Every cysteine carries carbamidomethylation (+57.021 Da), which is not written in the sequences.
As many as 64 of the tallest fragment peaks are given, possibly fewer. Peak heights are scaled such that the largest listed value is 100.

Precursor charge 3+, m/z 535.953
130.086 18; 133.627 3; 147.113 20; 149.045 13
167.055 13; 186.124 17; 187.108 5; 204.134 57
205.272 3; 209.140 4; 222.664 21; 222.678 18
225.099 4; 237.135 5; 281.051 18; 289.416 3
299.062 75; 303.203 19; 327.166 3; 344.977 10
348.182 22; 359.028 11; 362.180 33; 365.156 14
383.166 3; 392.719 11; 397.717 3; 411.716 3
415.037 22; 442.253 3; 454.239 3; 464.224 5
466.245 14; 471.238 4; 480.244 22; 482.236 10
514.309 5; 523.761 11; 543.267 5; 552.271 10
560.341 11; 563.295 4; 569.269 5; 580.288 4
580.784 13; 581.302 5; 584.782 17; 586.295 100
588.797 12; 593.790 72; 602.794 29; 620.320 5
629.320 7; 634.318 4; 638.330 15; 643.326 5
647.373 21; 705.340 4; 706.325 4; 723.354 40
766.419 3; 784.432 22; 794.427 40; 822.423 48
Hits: {"RLSGGDHVHSGTVVGK": "99%"}
Mods: none
Bond coverage: 10 of 15
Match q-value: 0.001
Order not shown by the fragments: R1-D6
Identified fragments: b6 586.295, b12-H2O²⁺ 593.790, y2 204.134, b8 822.423, a8 794.427, b7 723.354, b7²⁺ 362.180, b12²⁺ 602.794, y8 784.432, b9²⁺ 480.244, y7 647.373, y1 147.113, y3 303.203, y1-NH3 130.086, y2-H2O 186.124, b10²⁺ 523.761, y8²⁺ 392.719, y6 560.341, b11²⁺ 552.271, b11-H2O²⁺ 543.267, b6-NH3 569.269, b13-H2O²⁺ 643.326, y2-NH3 187.108, internal HV 237.135, internal HS 225.099, internal HV-CO 209.140, b7-NH3 706.325, b7-H2O 705.340, b9-H2O²⁺ 471.238, b5-NH3 454.239, internal HSGT 383.166, y8-H2O 766.419, b8²⁺ 411.716, y9²⁺ 442.253

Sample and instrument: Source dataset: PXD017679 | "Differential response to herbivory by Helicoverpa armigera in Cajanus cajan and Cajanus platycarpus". Species: Cajanus cajan. The sample: material: leaf. Proteolysis: trypsin. Mass spectrometer used: Q Exactive HF.